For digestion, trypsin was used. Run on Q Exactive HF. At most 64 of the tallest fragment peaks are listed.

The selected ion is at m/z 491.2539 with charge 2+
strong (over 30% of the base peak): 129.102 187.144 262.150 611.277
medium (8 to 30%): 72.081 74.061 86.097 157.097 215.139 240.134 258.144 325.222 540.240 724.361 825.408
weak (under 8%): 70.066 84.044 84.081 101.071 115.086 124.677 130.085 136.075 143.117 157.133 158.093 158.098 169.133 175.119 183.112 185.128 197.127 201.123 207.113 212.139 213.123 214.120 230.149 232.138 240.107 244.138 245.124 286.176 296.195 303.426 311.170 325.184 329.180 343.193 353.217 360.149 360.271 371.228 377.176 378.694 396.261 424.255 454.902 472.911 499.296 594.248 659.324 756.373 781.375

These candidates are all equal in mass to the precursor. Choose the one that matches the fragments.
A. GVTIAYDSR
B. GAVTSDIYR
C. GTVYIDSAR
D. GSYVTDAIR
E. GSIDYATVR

GVTIAYDSR, choice A.

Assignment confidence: almost certain
Matched peaks: 611.277 -> y5; 262.150 -> y2; 129.102 -> a2; 187.144 -> int TI-28; 157.097 -> b2; 258.144 -> b3; 240.134 -> b3-18; 540.240 -> y4; 724.361 -> y6; 72.081 -> V immonium; 825.408 -> y7; 86.097 -> L/I immonium; 215.139 -> int TI; 74.061 -> T immonium; 377.176 -> y3; 353.217 -> b4-18; 175.119 -> y1; 185.128 -> int IA; 197.127 -> int TI-18; 245.124 -> y2-17; 136.075 -> Y immonium; 286.176 -> int TIA; 157.133 -> int IA-28; 360.149 -> y3-17; 594.248 -> y5-17; 424.255 -> b5-18; 201.123 -> int VT; 183.112 -> int VT-18; 371.228 -> b4; 158.093 -> y1-17; 158.098 -> b2 iso1; 244.138 -> y2-18; 230.149 -> a3